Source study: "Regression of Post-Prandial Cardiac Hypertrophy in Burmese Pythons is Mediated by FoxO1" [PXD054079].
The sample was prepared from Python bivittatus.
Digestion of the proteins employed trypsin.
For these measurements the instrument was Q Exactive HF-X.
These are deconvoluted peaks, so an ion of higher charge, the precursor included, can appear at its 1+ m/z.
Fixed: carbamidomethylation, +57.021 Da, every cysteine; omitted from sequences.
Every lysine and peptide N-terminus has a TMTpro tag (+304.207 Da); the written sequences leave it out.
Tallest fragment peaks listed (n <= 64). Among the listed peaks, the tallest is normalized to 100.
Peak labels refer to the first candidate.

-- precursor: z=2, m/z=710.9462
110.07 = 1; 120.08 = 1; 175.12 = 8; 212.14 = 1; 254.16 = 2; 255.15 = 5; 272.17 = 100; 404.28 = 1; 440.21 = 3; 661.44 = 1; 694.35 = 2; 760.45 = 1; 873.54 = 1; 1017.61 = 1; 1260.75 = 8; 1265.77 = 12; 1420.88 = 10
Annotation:
175.12: y1
661.44: y5
1017.61: y8
404.28: b1
760.45: b4
873.54: b5
1420.88: p
120.08: immonium F
Proposed peptides:
* VINELIIFR 90%
Formula: C61[13C]7H114N14[15N]2O16
Calculated monoisotopic mass: 1419.8774 Da
Mass error: +0.3 ppm
Intensity explained: 16%
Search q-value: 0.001
Species: Python bivittatus
Measured neutral mass: 1419.878 Da